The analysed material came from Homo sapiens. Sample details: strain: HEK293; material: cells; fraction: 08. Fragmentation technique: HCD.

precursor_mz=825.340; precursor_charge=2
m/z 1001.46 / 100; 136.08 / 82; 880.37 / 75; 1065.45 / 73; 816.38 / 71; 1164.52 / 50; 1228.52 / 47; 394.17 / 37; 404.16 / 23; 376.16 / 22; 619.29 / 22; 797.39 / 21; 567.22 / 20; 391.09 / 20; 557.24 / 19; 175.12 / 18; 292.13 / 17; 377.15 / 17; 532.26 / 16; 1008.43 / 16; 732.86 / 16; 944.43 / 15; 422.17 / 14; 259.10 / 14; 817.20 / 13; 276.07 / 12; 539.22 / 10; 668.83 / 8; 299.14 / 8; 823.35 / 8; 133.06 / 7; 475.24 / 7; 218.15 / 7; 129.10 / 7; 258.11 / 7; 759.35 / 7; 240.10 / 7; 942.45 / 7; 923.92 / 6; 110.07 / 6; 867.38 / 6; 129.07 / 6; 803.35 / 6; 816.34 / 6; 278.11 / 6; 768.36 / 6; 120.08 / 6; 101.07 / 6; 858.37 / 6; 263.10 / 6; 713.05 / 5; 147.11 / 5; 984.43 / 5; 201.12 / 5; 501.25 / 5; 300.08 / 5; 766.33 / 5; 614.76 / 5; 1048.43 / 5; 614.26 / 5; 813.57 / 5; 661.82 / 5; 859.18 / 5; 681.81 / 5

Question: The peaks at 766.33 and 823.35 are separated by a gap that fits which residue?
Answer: A gap of 57.02 fits glycine (G), residue mass 57.02.

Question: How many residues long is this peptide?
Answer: Residue count: 17.

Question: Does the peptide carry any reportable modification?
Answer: Yes. To be listed: oxidation on M11.

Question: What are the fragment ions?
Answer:
y1: 175.12
y4: 475.24
y5: 532.26
y6: 619.29
y7: 766.33
y8: 823.35
y9: 880.37
y10: 1008.43
y11: 1065.45
y12: 1228.52
y12²⁺: 614.76
b4: 259.10
b5: 422.17
y8-CH4SO: 759.35
y9-CH4SO: 816.38
y10-CH4SO: 944.43
y11-CH4SO: 1001.46
y11-NH3: 1048.43
y12-CH4SO: 1164.52
b5-H2O: 404.16
b6-H2O: 567.22
a5: 394.17
parent-H2O²⁺: 816.34
int. GGY: 278.11
imm Q: 101.07
imm Y: 136.08

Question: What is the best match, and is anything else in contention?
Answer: GSGGYYGQGGM(ox)SGGGWR - 99%

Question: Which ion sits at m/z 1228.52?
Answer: m/z 1228.52: y12, the last 12 residues (YGQGGMSGGGWR), charge 1+.

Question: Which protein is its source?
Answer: Heterogeneous nuclear ribonucleoprotein H3 (HNRNPH3, P31942), residues 327 to 343.

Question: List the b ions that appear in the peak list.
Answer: b4 and b5.